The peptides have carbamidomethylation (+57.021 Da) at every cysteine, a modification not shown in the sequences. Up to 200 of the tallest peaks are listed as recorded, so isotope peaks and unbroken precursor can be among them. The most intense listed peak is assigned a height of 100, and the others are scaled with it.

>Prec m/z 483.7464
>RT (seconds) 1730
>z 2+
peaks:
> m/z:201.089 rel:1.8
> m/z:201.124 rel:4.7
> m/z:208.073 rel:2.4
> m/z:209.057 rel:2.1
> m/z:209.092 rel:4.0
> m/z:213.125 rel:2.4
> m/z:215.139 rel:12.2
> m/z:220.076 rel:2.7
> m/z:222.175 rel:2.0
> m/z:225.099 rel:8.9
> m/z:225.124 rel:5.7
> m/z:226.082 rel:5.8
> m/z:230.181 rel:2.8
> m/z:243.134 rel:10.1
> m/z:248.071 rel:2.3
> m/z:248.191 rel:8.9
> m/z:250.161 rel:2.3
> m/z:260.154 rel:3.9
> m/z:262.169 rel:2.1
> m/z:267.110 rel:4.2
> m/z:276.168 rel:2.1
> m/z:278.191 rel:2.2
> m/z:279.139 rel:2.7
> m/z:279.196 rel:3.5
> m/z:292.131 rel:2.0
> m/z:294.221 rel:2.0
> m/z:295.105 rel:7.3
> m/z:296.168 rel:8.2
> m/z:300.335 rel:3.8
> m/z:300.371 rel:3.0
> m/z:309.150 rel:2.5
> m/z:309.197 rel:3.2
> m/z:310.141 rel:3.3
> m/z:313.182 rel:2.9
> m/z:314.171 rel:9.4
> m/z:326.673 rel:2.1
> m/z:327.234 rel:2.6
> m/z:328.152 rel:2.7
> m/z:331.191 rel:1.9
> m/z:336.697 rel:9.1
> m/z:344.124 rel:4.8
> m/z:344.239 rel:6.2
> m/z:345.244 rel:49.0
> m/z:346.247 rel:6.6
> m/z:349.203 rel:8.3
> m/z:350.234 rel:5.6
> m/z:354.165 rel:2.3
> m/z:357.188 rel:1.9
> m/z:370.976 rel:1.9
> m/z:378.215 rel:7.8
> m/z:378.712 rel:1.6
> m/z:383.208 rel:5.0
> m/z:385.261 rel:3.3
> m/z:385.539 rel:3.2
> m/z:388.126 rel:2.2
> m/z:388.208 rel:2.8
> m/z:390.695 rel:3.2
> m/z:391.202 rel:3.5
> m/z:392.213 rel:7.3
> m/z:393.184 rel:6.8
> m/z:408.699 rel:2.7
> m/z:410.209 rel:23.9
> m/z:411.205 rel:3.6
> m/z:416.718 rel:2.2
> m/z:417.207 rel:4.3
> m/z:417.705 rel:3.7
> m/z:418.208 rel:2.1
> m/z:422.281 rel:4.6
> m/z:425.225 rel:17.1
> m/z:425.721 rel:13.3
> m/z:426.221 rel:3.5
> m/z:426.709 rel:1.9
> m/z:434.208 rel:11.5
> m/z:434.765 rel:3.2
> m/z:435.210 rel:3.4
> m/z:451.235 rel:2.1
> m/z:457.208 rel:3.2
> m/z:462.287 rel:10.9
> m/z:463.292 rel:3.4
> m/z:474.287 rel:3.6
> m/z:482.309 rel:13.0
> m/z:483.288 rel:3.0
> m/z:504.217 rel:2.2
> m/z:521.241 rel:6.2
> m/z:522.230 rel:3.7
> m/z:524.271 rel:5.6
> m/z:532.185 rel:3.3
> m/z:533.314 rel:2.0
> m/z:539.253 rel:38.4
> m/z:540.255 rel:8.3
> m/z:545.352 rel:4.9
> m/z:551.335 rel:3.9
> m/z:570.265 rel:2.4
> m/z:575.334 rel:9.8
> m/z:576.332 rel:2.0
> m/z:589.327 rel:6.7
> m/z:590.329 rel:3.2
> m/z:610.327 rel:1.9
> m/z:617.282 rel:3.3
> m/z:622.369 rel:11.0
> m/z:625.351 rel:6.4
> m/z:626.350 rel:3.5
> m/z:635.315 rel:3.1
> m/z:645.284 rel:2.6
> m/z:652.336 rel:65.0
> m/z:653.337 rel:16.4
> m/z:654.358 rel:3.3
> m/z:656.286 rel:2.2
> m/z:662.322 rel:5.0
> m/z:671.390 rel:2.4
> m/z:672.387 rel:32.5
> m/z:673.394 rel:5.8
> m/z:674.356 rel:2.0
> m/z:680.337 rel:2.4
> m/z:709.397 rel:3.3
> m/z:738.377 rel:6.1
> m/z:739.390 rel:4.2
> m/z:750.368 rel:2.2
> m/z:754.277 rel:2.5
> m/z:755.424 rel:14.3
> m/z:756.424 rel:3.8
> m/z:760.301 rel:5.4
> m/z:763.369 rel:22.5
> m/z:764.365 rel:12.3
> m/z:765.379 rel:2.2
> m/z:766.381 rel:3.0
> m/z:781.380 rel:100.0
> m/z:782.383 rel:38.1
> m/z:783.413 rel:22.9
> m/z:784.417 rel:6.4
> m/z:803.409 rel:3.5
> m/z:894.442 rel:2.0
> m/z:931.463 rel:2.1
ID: IT(+79.97)PTEPPK(+4.03)
ID confidence: high, 99%
Modifications: phosphorylation on T2 and a SILAC label on K8 | Explained intensity: 18% | Taxon: Homo sapiens
Peak labels: [(248.191, "y2"), (345.244, "y3"), (474.287, "y4"), (575.334, "y5"), (672.387, "y6"), (336.697, "y6^2+"), (295.105, "b2"), (230.181, "y2-H2O"), (327.234, "y3-H2O"), (755.424, "y7-H3PO4"), (378.215, "y7-H3PO4^2+"), (524.271, "b5-H3PO4"), (267.110, "a2"), (346.247, "y3 13C"), (576.332, "y5 13C"), (673.394, "y6 13C"), (756.424, "y7-H3PO4 13C")]

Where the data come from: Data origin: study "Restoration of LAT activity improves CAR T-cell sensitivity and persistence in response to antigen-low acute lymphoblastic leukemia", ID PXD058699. Sample: Homo sapiens. Sample conditions: strain: Jurkat (CD22BBz CAR clone) co-incubated with NALM6; material: cells; time: 15 min co-incubation; extract: phosphopeptides (TiO2 and Fe-NTA enrichment); fraction: high pH fraction 6. The sample was digested using trypsin. The spectra come from Q Exactive HF-X, and fragmentation was by HCD.